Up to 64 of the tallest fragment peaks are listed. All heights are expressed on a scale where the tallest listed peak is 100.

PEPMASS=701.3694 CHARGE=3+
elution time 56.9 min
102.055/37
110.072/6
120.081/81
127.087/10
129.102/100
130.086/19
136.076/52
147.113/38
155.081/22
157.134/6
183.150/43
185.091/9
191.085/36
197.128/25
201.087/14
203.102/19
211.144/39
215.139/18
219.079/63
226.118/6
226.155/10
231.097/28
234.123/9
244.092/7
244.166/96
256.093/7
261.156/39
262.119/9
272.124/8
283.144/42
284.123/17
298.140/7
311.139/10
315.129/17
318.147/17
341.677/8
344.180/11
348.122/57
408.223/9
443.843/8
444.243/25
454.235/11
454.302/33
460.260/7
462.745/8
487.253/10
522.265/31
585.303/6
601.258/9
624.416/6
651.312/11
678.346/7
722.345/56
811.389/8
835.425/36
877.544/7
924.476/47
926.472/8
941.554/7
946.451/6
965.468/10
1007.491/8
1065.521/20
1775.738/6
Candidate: LPIKNNDEITELAENFNK
Certainty: good, 90%
Close rivals: n/a
Precursor mass error: +8.2 ppm | Explained intensity: 45% | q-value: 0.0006 | Observed mass: 2101.086 Da | Residues whose order the peaks leave open: L1-P2, I3-E8, T10-E11
Identified fragments:
ion	m/z
imm(E)	102.055
imm(F)	120.081
y1-H2O	129.102
y1-NH3	130.086
y1	147.113
a2	183.150
b2	211.144
y2	261.156
AEN internal	315.129
EIT internal	344.180
y3	408.223
b8-NH3^2	454.235
b8^2	462.745
y4	522.265
y5	651.312
y6	722.345
y7	835.425
b8	924.476
y9	1065.521

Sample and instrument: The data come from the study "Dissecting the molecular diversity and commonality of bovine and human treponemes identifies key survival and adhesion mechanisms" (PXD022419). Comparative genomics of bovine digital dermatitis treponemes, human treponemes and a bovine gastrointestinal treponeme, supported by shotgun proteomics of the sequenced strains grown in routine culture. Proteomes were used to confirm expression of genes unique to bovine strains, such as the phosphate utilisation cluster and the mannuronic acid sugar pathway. Sample conditions: material: cell pellet. The digestion used trypsin. The spectra were recorded on Q Exactive.